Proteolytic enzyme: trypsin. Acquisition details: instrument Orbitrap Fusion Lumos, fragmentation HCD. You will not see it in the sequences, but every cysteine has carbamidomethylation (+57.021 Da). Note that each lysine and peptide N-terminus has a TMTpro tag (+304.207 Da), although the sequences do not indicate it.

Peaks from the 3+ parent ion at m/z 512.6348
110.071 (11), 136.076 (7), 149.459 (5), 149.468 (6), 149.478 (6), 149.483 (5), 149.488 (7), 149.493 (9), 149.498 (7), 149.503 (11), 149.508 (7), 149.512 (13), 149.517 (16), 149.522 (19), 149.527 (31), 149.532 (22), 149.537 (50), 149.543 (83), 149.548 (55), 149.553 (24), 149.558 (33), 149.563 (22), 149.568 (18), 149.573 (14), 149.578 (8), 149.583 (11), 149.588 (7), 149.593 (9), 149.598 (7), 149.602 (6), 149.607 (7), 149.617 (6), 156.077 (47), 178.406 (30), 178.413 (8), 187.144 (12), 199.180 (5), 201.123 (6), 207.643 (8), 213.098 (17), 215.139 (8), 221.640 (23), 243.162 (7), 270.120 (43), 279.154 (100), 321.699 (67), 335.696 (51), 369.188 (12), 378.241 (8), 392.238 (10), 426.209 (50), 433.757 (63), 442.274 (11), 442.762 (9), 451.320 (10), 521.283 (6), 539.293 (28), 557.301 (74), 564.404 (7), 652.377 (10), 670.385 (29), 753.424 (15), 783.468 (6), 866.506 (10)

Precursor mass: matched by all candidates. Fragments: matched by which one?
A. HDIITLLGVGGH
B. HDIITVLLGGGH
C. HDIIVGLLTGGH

(A)
b and y ion matches: 19 for A, 16 for B and 14 for C.

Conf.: almost certain, 99%
What each peak is: imm(H) at 110.071, y1 at 156.077, internal IT-CO at 187.144, y2 at 213.098, internal IT at 215.139, b1²⁺ at 221.640, y3 at 270.120, b2²⁺ at 279.154, b3²⁺ at 335.696, y4 at 369.188, b4²⁺ at 392.238, y5 at 426.209, y9²⁺ at 433.757, b1 at 442.274, b5²⁺ at 442.762, y6 at 539.293, b2 at 557.301, y7 at 652.377, b3 at 670.385, y8 at 753.424, b4 at 783.468, y9 at 866.506